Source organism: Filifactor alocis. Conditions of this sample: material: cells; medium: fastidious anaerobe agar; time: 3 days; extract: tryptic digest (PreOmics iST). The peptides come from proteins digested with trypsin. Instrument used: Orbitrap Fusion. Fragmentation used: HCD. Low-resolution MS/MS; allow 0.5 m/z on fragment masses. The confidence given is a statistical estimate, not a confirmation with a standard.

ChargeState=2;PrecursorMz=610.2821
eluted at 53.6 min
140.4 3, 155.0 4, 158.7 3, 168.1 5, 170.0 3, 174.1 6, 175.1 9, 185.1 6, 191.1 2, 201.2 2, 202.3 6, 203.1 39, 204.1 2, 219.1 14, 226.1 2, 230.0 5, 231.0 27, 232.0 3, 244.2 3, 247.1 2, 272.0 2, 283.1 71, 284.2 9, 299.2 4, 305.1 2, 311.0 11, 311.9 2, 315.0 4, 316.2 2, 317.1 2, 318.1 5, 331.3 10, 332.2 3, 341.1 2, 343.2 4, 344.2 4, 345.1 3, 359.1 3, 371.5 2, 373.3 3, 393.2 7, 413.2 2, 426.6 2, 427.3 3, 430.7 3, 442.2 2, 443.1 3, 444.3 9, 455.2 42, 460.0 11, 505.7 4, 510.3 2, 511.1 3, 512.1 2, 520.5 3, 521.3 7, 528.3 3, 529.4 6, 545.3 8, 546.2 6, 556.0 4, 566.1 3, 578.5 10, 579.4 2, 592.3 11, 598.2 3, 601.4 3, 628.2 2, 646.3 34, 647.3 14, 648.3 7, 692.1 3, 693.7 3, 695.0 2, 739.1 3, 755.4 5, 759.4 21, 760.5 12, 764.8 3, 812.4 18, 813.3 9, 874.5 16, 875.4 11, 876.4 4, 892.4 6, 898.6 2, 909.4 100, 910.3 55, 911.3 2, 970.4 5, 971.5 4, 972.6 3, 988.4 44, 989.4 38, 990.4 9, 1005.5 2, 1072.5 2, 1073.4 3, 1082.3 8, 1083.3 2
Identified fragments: [(175.1, "y_1"), (393.2, "y_3"), (521.3, "y_4"), (592.3, "y_5"), (755.4, "y_6"), (812.4, "y_7"), (909.4, "y_8"), (455.2, "y_8(2+)"), (1072.5, "y_9"), (311.0, "b_2"), (628.2, "b_5"), (892.4, "y_8-NH3"), (283.1, "a_2"), (813.3, "y_7 iso1"), (910.3, "y_8 iso1")]
ID: M[Oxidation]YPGYAQAFR
Probability: 99%
Mods: oxidation on M1
Formula: C56H78N14O15S
Theoretical neutral mass: 1218.5492 Da
Precursor error: +0.4 ppm
Share of listed intensity explained: 39%
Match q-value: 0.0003
Source protein: Uncharacterized protein (HMPREF0389_00797, D6GQ22)
Residues: 146-155
Taxon: Filifactor alocis
Precursor neutral mass: 1218.550 Da
Stretches of unproven order: A8-F9